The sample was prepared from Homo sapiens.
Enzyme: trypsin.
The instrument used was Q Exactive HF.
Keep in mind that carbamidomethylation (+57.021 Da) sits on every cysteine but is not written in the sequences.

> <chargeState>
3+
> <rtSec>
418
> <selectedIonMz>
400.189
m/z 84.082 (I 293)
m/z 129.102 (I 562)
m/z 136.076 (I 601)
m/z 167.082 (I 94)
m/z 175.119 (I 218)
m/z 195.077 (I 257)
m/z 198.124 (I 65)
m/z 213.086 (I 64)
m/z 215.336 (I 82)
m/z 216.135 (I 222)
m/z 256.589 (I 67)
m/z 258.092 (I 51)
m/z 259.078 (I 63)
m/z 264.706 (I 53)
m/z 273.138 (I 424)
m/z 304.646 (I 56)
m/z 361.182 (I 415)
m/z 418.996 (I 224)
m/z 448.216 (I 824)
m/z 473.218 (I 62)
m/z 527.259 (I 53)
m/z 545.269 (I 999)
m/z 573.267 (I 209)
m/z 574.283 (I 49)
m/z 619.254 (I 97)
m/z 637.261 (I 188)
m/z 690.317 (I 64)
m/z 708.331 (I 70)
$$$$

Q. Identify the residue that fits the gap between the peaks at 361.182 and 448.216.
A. Gap 87.034: serine (S), residue mass 87.032.

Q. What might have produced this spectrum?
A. QM[Oxidation]SKYPSGER
ID confidence: 0.99

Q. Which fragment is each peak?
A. 84.082 -> K-NH3 immonium | 136.076 -> Y immonium | 175.119 -> y1 | 198.124 -> int. SK-H2O | 216.135 -> int. SK | 258.092 -> b2-H2O | 259.078 -> b2-NH3 | 273.138 -> y5^2 | 361.182 -> y3 | 448.216 -> y4 | 473.218 -> b4-H2O | 527.259 -> y5-H2O | 545.269 -> y5 | 637.261 -> b5-NH3 | 690.317 -> y6-H2O | 708.331 -> y6

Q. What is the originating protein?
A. Complement factor H-related protein 1 (CFHR1, Q03591), residues 162 to 171; the same sequence is also encoded elsewhere (other genes: 1).

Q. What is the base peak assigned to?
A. m/z 545.269 is labelled y5, which refers to the last 5 residues (PSGER), charge 1+.